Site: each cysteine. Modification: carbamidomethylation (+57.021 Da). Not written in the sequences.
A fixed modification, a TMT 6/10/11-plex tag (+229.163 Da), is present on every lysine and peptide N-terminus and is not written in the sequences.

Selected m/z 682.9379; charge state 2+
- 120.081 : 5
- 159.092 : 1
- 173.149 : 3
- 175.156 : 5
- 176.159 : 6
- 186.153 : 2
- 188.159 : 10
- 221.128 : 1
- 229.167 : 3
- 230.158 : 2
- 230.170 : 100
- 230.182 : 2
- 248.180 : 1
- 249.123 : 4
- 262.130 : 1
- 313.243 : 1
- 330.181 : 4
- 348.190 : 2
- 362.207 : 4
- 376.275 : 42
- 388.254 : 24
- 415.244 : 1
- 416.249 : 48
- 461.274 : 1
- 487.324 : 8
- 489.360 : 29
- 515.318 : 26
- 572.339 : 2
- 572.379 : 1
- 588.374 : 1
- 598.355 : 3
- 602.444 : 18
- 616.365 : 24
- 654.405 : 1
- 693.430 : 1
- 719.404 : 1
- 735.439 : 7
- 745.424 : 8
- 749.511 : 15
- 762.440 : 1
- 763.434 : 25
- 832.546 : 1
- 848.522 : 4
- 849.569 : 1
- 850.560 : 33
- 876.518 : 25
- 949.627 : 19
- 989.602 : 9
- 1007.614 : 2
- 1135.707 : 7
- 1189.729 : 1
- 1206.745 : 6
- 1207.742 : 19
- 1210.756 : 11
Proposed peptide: WVTFLLK
How sure: 0.99
PTMs: only the fixed ones | Formula: C63[13C]8H111N11[15N]2O13 | Calculated mass: 1363.8633 Da | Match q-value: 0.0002 | Protein match: Myoferlin (MYOF, Q9NZM1) | Taxon: Homo sapiens | Neutral mass: 1363.861 Da
Peak annotations: whole tag (230.17), b1 (416.25), y1 (376.28), y5 (850.56), y2 (489.36), b2 (515.32), b5 (876.52), b4 (763.43), a1 (388.25), b3 (616.37), y6 (949.63), y3 (602.44), y4 (749.51), b6 (989.60), b4-18 (745.42), a2 (487.32), a4 (735.44), imm F (120.08), a5 (848.52), int. TF (249.12), int. VTF-18 (330.18), int. TFL (362.21), b3-18 (598.36), int. VTF (348.19), y5-18 (832.55), a3 (588.37), int. TF-28 (221.13), int. VTFL (461.27), imm W (159.09)

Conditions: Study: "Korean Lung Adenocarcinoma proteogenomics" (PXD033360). The sample originates from Homo sapiens. Sample conditions: material: lung tissue; clinical group: never-smoker lung adenocarcinoma without EGFR or ALK alteration; extract: tryptic peptides, high-pH reversed-phase fraction, global proteome; fraction: 16. Proteolysis was carried out with trypsin. Precursors were fragmented using HCD; instrument: Q Exactive.